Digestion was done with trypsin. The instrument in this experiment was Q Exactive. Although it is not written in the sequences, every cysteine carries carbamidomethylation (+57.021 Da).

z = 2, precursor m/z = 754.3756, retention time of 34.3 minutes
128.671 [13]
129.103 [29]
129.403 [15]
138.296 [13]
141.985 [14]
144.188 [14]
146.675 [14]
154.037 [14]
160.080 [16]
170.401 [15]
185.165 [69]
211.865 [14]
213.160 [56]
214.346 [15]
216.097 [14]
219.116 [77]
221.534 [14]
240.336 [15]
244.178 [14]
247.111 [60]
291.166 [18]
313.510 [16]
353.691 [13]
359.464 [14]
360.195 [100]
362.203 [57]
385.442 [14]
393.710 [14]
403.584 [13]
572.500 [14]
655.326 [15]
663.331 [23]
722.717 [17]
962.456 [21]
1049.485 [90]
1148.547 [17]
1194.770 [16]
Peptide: IVM(+15.99)VSNGQSDVGASK
Estimated confidence: 90%
Other possibilities: -
Monoisotopic mass: 1506.7348 Da | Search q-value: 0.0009 | Observed mass: 1506.737 Da
Assignments:
- y1-H2O, 129.103
- a2, 185.165
- b2, 213.160
- internal-QS, 216.097
- internal-VM(+15.99)-CO, 219.116
- internal-VM(+15.99), 247.111
- b3, 360.195
- y4, 362.203
- y7, 663.331
- y10, 962.456
- y11, 1049.485
- y12, 1148.547